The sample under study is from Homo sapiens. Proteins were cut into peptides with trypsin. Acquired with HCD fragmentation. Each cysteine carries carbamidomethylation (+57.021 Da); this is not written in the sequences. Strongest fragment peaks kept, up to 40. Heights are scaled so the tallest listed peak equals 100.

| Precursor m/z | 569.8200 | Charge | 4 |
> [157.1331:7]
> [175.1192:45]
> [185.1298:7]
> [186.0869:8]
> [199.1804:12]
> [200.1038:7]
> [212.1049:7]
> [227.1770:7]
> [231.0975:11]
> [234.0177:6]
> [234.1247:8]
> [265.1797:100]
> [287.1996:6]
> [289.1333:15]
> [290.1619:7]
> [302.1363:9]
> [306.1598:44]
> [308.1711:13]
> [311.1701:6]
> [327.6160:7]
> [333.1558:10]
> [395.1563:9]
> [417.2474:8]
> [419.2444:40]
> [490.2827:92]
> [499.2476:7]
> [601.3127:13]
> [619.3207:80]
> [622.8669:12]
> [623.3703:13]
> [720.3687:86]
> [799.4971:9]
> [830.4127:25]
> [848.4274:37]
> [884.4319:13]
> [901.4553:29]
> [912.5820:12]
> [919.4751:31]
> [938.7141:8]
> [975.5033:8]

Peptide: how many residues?
20 residues.

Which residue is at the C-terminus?
R = arginine.

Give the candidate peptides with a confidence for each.
GLHHKILLANFLAQTEALMR [90%]

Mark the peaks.
175.1192 y1
306.1598 y2
419.2444 y3
490.2827 y4
619.3207 y5
720.3687 y6
848.4274 y7
919.4751 y8
308.1711 b3
799.4971 b7
912.5820 b8
622.8669 b11²⁺
289.1333 y2-NH3
601.3127 y5-H2O
830.4127 y7-H2O
901.4553 y8-H2O
290.1619 b3-H2O
157.1331 internal LA-CO
185.1298 internal LA
186.0869 internal AN
199.1804 internal IL-CO
200.1038 internal AQ
227.1770 internal IL
231.0975 internal TE
302.1363 internal TEA
333.1558 internal ANF
623.3703 b11²⁺ isotope

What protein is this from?
Glucose-6-phosphate isomerase (GPI, P06744), residues 419 to 438.

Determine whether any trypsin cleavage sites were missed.
Uncut after K5; total 1.

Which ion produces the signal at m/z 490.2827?
Peak at m/z 490.2827, assigned y4: the last 4 residues (ALMR), charge 1+.

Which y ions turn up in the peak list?
y1, y2, y3, y4, y5, y6, y7 and y8.